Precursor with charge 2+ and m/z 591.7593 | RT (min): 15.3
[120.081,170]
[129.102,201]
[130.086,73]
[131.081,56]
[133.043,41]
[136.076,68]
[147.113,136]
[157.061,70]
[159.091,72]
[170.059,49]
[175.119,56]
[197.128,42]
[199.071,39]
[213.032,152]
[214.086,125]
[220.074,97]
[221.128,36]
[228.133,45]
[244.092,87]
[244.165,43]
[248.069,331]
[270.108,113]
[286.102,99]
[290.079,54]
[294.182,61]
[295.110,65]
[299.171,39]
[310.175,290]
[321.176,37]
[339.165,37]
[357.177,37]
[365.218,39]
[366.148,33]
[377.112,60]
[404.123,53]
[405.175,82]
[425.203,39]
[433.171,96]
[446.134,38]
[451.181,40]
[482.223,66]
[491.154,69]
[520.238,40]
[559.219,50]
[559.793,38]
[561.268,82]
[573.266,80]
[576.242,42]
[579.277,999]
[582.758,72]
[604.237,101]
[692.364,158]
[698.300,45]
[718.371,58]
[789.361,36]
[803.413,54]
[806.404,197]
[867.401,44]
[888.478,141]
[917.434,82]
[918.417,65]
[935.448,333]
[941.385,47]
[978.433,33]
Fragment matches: y1-H2O 129.102; y1-NH3 130.086; immonium C(cam) 133.043; immonium Y 136.076; y1 147.113; a2 220.074; internal NL 228.133; internal EN 244.092; b2 248.069; internal PGD 270.108; internal C[Carbamidomethyl]E 290.079; y2 310.175; internal ENL-H2O 339.165; internal ENL 357.177; b3 377.112; internal C[Carbamidomethyl]EN 404.123; y3 425.203; internal PGDY 433.171; y4 482.223; b4 491.154; y5-H2O 561.268; a5 576.242; y5 579.277; precursor-H2O++ 582.758; b5 604.237; y6 692.364; y7 806.404; y8-H2O 917.434; y8-NH3 918.417; y8 935.448
Top candidate: SC[Carbamidomethyl]ENLPGDYK [99%]
PTMs: carbamidomethylation on C2; Cleavages seen: 8 of 9; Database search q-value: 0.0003

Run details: Cleaved with trypsin. For these spectra the fragmentation method was HCD.